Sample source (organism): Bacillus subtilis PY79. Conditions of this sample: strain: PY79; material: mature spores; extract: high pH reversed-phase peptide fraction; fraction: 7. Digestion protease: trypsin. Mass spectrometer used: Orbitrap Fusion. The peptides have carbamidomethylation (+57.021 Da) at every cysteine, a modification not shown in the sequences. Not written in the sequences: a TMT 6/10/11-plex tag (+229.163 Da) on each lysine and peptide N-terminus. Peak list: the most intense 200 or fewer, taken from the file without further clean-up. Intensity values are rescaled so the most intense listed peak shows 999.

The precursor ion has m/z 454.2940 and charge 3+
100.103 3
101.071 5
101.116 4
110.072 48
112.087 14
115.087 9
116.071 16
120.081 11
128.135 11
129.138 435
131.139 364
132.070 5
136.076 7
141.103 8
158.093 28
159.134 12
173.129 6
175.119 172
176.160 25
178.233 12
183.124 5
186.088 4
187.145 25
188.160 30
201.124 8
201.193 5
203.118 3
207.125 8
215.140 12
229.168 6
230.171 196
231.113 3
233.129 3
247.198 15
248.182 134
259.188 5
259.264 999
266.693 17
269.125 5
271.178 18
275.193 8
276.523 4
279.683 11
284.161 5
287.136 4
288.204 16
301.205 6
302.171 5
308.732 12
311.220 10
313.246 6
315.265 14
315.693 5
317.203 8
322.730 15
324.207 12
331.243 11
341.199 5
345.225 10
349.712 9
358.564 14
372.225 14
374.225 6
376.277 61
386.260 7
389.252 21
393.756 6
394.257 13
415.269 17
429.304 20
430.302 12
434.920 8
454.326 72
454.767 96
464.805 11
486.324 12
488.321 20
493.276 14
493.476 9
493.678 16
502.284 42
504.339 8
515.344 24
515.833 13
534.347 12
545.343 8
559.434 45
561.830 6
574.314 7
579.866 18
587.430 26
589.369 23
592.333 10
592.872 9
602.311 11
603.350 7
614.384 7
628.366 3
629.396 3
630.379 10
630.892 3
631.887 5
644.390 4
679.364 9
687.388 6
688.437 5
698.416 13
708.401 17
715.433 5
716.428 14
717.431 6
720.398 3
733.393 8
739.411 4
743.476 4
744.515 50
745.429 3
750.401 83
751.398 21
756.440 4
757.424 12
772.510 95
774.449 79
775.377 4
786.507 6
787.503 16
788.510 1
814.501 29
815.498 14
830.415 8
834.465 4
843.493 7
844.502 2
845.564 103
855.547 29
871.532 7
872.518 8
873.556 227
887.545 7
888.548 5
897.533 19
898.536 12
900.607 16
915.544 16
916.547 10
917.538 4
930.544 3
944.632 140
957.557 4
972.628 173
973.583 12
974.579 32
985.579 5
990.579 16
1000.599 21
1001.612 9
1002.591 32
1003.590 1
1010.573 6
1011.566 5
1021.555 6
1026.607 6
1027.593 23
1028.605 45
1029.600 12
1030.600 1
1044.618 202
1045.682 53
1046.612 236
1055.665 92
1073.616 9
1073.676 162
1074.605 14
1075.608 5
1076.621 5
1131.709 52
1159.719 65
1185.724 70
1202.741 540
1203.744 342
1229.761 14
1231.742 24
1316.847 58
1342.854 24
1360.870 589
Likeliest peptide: KGQTVTIR - 0.99
Modified residues: only the fixed ones | Calculated mass: 1359.8604 Da | Intensity explained: 42% | Bond coverage: 7 of 7 | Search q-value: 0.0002 | Protein: Sensor histidine kinase YclK (yclK, P94414) | Protein's organism: Bacillus subtilis | Stretches of unproven order: none
Fragment matches:
101.071,Imm-Q
112.087,Imm-R-NH3
128.135,tag reporter
129.138,tag reporter
131.139,tag reporter
158.093,y(1)-NH3
175.119,y(1)
230.171,intact tag
269.125,GQT-H2O internal
271.178,y(2)-NH3
284.161,TVT-H2O internal
287.136,GQT internal
288.204,y(2)
302.171,TVT internal
322.730,b(2)^2+
372.225,y(3)-NH3
389.252,y(3)
488.321,y(4)
559.434,a(1)
587.430,b(1)
589.369,y(5)
744.515,a(3)
756.440,y(7)-H2O
757.424,y(7)-NH3
772.510,b(3)
774.449,y(7)
845.564,a(4)
855.547,b(4)-H2O
873.556,b(4)
944.632,a(5)
972.628,b(5)
1045.682,a(6)
1055.665,b(6)-H2O
1073.676,b(6)
1360.870,p